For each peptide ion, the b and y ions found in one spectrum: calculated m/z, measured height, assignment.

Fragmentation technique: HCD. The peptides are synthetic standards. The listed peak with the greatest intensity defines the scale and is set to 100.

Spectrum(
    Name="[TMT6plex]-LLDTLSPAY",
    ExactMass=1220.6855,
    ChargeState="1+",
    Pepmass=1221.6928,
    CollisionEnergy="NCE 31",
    mass_to_charge=np.array([343.2543, 350.1711, 437.2031, 456.3383, 571.3653, 672.4130, 785.4970, 872.5291, 969.5818, 1040.6189]),
    h=np.array([22, 7, 3, 18, 76, 62, 72, 100, 3, 14]),
    annotation=["b1", "y3", "y4", "b2", "b3", "b4", "b5", "b6", "b7", "b8"]
)

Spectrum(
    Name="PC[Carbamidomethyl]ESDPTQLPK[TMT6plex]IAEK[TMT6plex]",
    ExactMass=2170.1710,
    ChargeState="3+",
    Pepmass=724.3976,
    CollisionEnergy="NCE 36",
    mass_to_charge=np.array([258.0907, 376.2757, 387.1333, 474.1653, 505.3183, 523.8524, 572.3787, 576.3555, 589.1923, 628.9208, 689.4395, 692.9500, 743.4739, 792.0002, 849.5137, 893.0297, 898.4585, 957.5510, 1037.5664, 1046.6974, 1143.7501, 1384.8928]),
    h=np.array([34, 31, 15, 5, 8, 4, 74, 16, 25, 25, 10, 10, 10, 100, 10, 14, 3, 20, 8, 2, 31, 2]),
    annotation=["b2", "y1", "b3", "b4", "y2", "y5 2+", "y6 2+", "y3", "b5", "y7 2+", "y4", "y8 2+", "y9 2+", "y10 2+", "y11 2+", "y12 2+", "b14 2+", "y13 2+", "y14 2+", "y5", "y6", "y8"]
)

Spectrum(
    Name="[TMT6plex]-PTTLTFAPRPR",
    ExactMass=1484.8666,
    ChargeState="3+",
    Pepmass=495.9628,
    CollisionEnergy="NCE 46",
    mass_to_charge=np.array([175.1190, 263.1664, 272.1717, 422.7430, 428.2707, 479.2851, 525.3256, 529.3184, 580.3328, 596.3627, 642.4024, 743.4501, 844.4788, 957.5629, 1159.6582]),
    h=np.array([100, 2, 13, 1, 14, 1, 5, 24, 2, 3, 9, 8, 4, 1, 1]),
    annotation=["y1", "y4 2+", "y2", "y7 2+", "b2", "y8 2+", "y4", "b3", "y10 2+", "y5", "b4", "b5", "y7", "y8", "y10"]
)